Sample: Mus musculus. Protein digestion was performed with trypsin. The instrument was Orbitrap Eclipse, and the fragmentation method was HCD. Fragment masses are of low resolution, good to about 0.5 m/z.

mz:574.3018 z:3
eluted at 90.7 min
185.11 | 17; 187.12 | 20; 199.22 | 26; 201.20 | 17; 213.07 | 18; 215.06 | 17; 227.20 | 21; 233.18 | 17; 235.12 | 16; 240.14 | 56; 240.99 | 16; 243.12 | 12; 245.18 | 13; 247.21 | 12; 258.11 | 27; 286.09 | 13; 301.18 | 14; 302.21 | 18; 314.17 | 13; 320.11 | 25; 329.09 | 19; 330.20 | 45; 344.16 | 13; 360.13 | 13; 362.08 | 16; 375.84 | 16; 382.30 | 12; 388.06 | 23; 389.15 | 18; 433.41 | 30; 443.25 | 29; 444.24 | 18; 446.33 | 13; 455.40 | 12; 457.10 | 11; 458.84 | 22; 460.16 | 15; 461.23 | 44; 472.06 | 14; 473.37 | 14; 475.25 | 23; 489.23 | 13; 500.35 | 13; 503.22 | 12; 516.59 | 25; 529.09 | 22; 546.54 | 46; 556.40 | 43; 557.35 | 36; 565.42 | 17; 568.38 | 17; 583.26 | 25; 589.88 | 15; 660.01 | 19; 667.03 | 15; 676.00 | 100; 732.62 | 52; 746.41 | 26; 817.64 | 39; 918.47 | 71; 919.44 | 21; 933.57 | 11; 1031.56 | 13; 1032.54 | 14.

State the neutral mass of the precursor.
A neutral mass of 1719.884 Da follows from (m/z − 1.00728) × 3.

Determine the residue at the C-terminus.
Lysine, written K.

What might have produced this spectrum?
1. GSLLGDFLTAYHGLEK, probability 0.99

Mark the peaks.
676.00 (y(12)++) | 918.47 (y(8)+) | 240.14 (b(3)-H2O+) | 732.62 (y(13)++) | 258.11 (b(3)+) | 746.41 (y(6)+) | 516.59 (y(9)++) | 583.26 (y(5)+) | 919.44 (y(8)+ isotope) | 568.38 (parent-H2O+++) | 589.88 (y(10)++) | 667.03 (b(13)++ or y(12)-H2O++) | 1031.56 (y(9)+) | 446.33 (y(4)+)

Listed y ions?
y4, y5, y6, y8, y9, y10, y12 and y13.

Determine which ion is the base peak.
That's y(12)++ at m/z 676.00, in other words the last 12 residues (GDFLTAYHGLEK), charge 2+.

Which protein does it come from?
E3 ubiquitin-protein ligase TRIM56 (Trim56, Q80VI1), residues 688 to 703.